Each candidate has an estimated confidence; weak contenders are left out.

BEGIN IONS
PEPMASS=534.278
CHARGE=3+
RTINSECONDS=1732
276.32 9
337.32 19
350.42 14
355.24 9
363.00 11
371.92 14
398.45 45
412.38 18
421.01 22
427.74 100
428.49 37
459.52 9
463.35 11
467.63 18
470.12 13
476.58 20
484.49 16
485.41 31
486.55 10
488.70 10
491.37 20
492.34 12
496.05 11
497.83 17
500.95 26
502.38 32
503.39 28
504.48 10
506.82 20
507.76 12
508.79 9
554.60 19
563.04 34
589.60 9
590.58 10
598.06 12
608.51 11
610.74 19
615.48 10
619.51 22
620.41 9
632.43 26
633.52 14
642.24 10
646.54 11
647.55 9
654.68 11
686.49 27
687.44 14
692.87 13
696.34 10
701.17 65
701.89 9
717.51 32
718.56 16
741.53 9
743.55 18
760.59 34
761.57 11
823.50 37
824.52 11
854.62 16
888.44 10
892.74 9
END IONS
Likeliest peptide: EAYLRAHQENLTR
Confidence in the match: 99%
Modifications: none; Explained intensity: 17%; Backbone bonds with an ion: 6 of 12; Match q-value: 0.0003; Neutral mass: 1599.812 Da; Order not shown by the fragments: E1-A2, R5-H7, E9-L11, T12-R13
Peak identities: 276.32: y2, 632.43: y5, 760.59: y6, 563.04: y9++, 619.51: y10++, 701.17: y11++, 761.57: y6 isotope

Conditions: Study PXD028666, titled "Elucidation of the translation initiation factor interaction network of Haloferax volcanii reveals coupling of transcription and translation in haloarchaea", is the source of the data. The sample comes from Haloferax volcanii. Recorded for this sample: material: cytoplasmic extract, nickel affinity eluate; extract: His6-tag co-affinity isolation, tryptic digest. Peptides were generated by digestion with trypsin. The fragmentation method was CID, and the measurements were made on LTQ Orbitrap Velos. Expect fragment mass errors of up to 0.5 m/z.